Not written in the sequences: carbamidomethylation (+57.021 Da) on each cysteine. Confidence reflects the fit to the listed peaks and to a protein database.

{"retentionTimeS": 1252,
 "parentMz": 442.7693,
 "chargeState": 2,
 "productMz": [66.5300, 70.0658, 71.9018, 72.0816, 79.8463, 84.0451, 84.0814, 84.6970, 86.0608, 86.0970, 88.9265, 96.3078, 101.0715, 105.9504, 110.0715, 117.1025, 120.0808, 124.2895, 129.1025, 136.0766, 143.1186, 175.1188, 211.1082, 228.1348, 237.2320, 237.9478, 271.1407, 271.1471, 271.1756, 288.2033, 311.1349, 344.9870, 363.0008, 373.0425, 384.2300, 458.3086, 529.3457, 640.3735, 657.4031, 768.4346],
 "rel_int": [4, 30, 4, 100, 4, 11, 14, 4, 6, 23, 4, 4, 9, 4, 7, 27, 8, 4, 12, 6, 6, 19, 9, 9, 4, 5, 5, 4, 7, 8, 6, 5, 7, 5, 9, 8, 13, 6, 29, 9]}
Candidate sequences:
1. VQQAAVLR [0.99]
Mods: none
Chemical formula: C38H69N13O11
Precursor error: +0.1 ppm
Matched intensity: 58%
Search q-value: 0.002
Observed mass: 883.524 Da
Explained peaks: 175.1188 y1 | 288.2033 y2 | 458.3086 y4 | 529.3457 y5 | 657.4031 y6 | 228.1348 b2 | 271.1756 y2-NH3 | 640.3735 y6-NH3 | 768.4346 y7-NH3 | 211.1082 b2-NH3 | 271.1407 int. QAA | 72.0816 immonium V | 84.0451 immonium Q-NH3 | 86.0970 immonium L/I | 101.0715 immonium Q

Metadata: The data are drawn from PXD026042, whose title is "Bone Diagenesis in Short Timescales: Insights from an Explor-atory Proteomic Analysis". The sample was obtained from Rattus rattus. Experimental condition: material: limb bone; extract: acid-insoluble guanidine hydrochloride extract. The digest was prepared with trypsin. Note that the instrument was Q Exactive HF.